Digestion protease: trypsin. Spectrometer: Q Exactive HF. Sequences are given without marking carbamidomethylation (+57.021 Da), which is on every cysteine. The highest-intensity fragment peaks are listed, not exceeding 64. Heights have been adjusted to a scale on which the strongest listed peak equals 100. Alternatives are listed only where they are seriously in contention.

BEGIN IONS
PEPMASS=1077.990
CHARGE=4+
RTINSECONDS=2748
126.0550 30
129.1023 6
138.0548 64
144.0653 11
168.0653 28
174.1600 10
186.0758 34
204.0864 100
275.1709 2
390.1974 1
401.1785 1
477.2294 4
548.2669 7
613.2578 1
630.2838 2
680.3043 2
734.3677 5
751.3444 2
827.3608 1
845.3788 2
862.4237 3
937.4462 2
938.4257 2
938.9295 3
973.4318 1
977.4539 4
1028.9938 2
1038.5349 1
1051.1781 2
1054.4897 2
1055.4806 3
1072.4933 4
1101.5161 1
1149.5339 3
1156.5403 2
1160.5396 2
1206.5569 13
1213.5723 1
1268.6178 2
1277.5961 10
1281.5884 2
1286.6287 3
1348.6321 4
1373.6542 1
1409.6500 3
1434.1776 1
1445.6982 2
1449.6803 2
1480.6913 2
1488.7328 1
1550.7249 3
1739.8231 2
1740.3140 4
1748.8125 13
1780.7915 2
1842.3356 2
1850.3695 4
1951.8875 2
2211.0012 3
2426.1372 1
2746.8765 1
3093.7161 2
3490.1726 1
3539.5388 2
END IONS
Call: no confident match